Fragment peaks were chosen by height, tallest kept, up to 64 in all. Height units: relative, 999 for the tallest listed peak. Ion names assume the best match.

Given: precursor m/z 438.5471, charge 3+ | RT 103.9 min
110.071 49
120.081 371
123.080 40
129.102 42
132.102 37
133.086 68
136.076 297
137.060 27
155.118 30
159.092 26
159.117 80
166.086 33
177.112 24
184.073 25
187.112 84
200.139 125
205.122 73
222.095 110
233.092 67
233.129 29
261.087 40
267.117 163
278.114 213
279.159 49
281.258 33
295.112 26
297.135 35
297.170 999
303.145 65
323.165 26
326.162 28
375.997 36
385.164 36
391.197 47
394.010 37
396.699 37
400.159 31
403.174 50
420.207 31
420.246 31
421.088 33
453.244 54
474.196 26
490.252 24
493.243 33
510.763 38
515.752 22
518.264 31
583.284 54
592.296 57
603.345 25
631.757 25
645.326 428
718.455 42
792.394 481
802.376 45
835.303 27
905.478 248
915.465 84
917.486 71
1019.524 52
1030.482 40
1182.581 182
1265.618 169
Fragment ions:
110.071  imm H
120.081  imm F
136.076  imm Y
159.092  imm W
166.086  y1
267.117  a2
278.114  int(YN)
295.112  b2
303.145  y2
323.165  y4 2+
391.197  int(YNL)
396.699  y5 2+
453.244  y6 2+
490.252  int(FWR)
583.284  y8-NH3 2+
645.326  y4
792.394  y5
905.478  y6
1019.524  y7
1182.581  y8
Putative peptide: MYNLFWRHF - 99%
PTMs: none
Molecular formula: C65H84N16O12S
Theoretical neutral mass: 1312.6175 Da
Explained intensity: 48%
Backbone bonds with an ion: 7 of 8
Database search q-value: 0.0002
Protein: Sestrin-2 (SESN2, P58004)
Protein positions: 439-447
Precursor neutral mass: 1312.619 Da
Stretches of unproven order: W6-R7

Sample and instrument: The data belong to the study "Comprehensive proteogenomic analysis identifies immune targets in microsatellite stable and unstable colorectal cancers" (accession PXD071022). Biological source: Homo sapiens. Sample details: material: primary tumor tissue (large intestine); clinical group: colorectal adenocarcinoma; extract: HLA class I peptides (W6/32 immunoprecipitation). No protease was added before measurement. Measured on Orbitrap Ascend.